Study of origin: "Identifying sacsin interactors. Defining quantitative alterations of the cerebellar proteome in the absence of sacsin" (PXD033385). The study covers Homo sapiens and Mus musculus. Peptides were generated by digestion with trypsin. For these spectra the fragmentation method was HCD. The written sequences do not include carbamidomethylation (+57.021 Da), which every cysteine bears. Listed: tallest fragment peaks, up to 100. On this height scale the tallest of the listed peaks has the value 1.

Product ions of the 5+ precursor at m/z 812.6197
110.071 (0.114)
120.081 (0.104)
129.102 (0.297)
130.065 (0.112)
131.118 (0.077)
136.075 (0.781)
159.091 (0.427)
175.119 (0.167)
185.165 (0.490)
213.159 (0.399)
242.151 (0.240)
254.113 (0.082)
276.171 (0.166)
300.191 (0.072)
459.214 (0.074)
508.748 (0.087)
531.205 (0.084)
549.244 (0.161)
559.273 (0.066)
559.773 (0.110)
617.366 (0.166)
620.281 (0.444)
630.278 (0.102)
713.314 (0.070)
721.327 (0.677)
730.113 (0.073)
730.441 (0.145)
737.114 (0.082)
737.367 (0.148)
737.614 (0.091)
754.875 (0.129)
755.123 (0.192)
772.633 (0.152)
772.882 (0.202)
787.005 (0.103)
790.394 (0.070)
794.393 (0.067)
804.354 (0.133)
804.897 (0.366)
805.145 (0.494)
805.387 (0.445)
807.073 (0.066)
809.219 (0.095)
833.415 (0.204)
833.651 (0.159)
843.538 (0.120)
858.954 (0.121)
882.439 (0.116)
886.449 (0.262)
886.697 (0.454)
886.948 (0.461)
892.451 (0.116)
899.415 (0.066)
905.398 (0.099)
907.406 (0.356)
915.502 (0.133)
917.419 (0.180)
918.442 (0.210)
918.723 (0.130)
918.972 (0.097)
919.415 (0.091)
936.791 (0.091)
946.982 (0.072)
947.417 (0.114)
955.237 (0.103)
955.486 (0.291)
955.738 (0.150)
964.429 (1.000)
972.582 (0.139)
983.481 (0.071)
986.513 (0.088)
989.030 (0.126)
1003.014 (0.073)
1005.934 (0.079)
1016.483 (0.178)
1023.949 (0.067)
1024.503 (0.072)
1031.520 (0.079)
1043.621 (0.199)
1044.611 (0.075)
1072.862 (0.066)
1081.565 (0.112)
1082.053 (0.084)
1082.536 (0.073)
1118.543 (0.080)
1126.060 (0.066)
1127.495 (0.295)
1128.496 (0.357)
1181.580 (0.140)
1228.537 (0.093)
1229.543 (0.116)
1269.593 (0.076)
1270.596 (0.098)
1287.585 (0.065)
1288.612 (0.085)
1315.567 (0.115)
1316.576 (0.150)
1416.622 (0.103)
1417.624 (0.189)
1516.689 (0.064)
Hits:
- IQFKPDDGTTPDRIAQITGPPDRCQHAAEIITDLLR, highly likely
Matched intensity: 13%
Organism: Mus musculus
Measured neutral mass: 4058.062 Da
Residues whose order the peaks leave open: I1-Q2, F3-K4, P5-D12, R13-Q16, P20-Q25, H26-A27, T32-L35
Assigned peaks:
  110.07 H immonium
  120.08 F immonium
  175.12 y1
  242.15 b2
  617.37 y5
  730.44 y6
  809.22 p-NH3^5
  843.54 y7
  892.45 b16^2
  915.50 y24^3
  936.79 b25^3
  972.58 y8
  1003.01 y17^2
  1031.52 y18^2
  1043.62 y9
  1072.86 b29^3
  1082.05 y19^2
  1181.58 y32^3
Probable co-eluting peptide: LVSSPCCIVTSTYGWTANMER (3+, m/z 811.37): b2 213.16, b3 300.19, y4 549.24, y5 620.28, y6 721.33, y7 907.41, b8 917.42, y8 964.43, y9 1127.50, y10 1228.54, y11 1315.57, y12 1416.62